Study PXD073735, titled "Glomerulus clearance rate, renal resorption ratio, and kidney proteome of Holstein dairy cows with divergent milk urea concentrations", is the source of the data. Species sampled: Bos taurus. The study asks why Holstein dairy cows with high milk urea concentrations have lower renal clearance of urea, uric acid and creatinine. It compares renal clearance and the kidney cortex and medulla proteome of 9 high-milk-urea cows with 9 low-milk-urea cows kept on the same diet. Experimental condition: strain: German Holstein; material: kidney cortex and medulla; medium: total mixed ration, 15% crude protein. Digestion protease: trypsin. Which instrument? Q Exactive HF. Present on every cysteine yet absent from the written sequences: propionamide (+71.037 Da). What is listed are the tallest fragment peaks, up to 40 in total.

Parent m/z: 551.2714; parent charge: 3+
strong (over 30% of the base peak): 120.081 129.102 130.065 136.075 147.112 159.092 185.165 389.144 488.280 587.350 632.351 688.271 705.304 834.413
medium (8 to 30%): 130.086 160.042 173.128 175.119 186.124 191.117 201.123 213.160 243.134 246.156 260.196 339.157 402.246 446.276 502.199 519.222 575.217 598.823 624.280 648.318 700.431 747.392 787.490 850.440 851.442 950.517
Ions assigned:
y1-H2O: 129.102
y1-NH3: 130.086
y1: 147.112
immonium W: 159.092
y2: 260.196
int SDW: 389.144
y3: 446.276
b4-NH3: 502.199
b4: 519.222
y4: 632.351
b5-NH3: 688.271
b5: 705.304
y5: 747.392
y6: 834.413
Candidate: KM(+15.99)ENWLSDWWLK
How sure: 0.99
Calculated mass: 1650.7864 Da
Precursor error: +3.6 ppm
Explained intensity: 45%
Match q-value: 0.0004
From protein: Carnitine O-acetyltransferase (CRAT, Q08DN5)
Taxon: Bos taurus
Measured neutral mass: 1650.792 Da
Order taken from the database: K1-N4
Apparently also in the isolation window: LLHDSGLNVIVLEAR, charge 3, m/z 550.32; its peaks: y1 175.119, y2 246.156, y4 488.280, y5 587.350, y6 700.431, b8 850.440